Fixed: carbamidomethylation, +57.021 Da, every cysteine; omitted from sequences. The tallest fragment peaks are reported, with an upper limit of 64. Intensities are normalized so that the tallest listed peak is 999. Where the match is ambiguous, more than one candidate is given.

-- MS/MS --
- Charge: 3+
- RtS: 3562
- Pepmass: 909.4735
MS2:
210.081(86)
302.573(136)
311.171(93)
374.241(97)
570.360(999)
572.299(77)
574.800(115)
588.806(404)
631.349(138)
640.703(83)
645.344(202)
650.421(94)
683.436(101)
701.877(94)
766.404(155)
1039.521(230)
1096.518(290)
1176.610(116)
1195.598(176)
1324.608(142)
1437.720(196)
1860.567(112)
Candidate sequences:
1. KLTPDNVGVDHIIEVGGSGTLNESFK	weak, 60%
2. something unlisted	weak, 40%
Fragment annotation: b11²⁺ 588.806; b12²⁺ 645.344; b13²⁺ 701.877; b14²⁺ 766.404; b10 1039.521; y11 1096.518; b11 1176.610; y12 1195.598; y14 1437.720

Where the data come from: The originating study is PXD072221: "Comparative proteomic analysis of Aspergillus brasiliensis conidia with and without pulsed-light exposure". Origin (species): Aspergillus brasiliensis CBS 101740. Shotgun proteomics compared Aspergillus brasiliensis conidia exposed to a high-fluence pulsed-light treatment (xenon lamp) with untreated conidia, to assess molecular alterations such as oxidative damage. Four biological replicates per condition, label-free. Sample conditions: strain: CBS 101740; material: conidia; treatment: untreated control; dose: 0 J/cm2. Proteolytic enzyme: trypsin. Measurements were performed with Q Exactive HF as the instrument.